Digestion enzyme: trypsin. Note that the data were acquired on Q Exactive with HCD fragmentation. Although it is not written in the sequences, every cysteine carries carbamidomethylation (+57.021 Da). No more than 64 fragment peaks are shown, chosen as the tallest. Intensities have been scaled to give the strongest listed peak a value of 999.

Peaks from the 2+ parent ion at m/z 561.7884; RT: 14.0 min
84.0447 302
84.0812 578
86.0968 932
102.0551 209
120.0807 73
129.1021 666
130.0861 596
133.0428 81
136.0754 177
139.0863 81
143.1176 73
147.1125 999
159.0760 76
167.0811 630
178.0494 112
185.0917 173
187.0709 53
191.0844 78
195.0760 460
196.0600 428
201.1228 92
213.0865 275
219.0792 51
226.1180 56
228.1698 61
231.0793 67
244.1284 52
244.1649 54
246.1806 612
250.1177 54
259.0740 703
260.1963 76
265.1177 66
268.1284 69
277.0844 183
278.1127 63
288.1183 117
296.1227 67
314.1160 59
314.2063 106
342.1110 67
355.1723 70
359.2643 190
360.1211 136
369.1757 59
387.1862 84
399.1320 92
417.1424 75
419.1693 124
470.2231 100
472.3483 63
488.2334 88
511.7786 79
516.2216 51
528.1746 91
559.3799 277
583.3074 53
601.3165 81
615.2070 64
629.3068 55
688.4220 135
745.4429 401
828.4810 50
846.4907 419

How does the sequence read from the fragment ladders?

The precursor appears at m/z 561.7884 with charge 2+; its neutral mass is 1121.562 Da.

The y ions, taken from the C-terminus, build up from water plus a proton (19.018):
y1 147.1125: +128.0947 = K
y2 246.1806: +99.0681 = V
y3 359.2643: +113.0837 = L/I
y4 472.3483: +113.0840 = L/I
y5 559.3799: +87.0316 = S
y6 688.4220: +129.0421 = E
y7 745.4429: +57.0209 = G
y8 846.4907: +101.0478 = T
Interval from the last y ion to the full peptide (MH+): 276.08 = possibly E + M(+15.99) (order not shown)

Combined: [gap 276.08]TGESLLVK. These steps give only the mass of each gap. Each L may be isoleucine.

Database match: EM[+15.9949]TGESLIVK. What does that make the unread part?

EM[+15.9949] weighs 276.078, for the gap of 276.08.
Its calculated mass is 1121.564 Da, and the precursor gives 1121.562.

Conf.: secure, 99%
Peaks accounted for: 84.0447 = E-H2O immonium | 84.0812 = K-NH3 immonium | 86.0968 = L/I immonium | 102.0551 = a1 | 129.1021 = y1-H2O | 130.0861 = y1-NH3 | 147.1125 = y1 | 159.0760 = internal TG | 187.0709 = internal GE | 201.1228 = internal SL | 213.0865 = b2-CH4SO | 228.1698 = y2-H2O | 246.1806 = y2 | 259.0740 = b2-H2O | 277.0844 = b2 | 288.1183 = internal TGE | 314.2063 = internal SLI | 359.2643 = y3 | 360.1211 = b3-H2O | 387.1862 = internal GESL | 417.1424 = b4-H2O | 472.3483 = y4 | 559.3799 = y5 | 688.4220 = y6 | 745.4429 = y7 | 828.4810 = y8-H2O | 846.4907 = y8